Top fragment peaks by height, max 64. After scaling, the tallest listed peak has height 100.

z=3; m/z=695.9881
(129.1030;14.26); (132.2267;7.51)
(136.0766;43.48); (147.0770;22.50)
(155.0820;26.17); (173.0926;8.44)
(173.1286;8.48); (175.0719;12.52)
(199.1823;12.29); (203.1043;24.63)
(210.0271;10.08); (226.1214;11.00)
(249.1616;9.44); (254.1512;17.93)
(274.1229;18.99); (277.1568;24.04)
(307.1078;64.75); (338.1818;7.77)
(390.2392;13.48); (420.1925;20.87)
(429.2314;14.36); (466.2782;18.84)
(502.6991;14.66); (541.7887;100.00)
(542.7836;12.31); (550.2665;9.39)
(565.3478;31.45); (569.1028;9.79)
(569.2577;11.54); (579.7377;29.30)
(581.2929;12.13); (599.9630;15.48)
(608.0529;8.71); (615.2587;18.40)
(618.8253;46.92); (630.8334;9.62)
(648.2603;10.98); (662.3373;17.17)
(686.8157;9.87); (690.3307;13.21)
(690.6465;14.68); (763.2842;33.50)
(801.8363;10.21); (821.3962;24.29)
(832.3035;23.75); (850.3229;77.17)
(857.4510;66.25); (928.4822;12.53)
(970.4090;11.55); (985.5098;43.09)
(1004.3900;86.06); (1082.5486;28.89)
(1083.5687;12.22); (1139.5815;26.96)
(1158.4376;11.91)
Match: SSDDRSDSPGPGAYEVYRK (high)
PTMs: none | Chemical formula: C87H132N26O34 | Monoisotopic mass: 2084.9399 Da | Precursor mass error: +1.2 ppm | Explained intensity: 66% | Bond coverage: 12 of 18 | Protein: Uncharacterized protein (AXG93_684s1270, A0A176W700) | Species: Marchantia polymorpha
Peaks accounted for:
541.7887: y9 2+
1004.3900: b10
850.3229: b8
857.4510: y6
618.8253: y11 2+
136.0766: imm Y
985.5098: y8
763.2842: b7
565.3478: y4
579.7377: b12 2+
1082.5486: y9
1139.5815: y10
155.0820: int(PG)
832.3035: b8-H2O
147.0770: a2
466.2782: y3
615.2587: b13 2+
662.3373: y12 2+
502.6991: b10 2+
429.2314: y6 2+
129.1030: y1-H2O
928.4822: y7
175.0719: b2
970.4090: b18 2+
648.2603: b6
801.8363: b16-H2O 2+

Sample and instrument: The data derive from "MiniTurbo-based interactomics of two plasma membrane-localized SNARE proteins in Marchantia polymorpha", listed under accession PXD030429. The biological source of the sample is Marchantia polymorpha. Cleavage enzyme: trypsin. Instrument used: Q Exactive. Fragmentation used: HCD.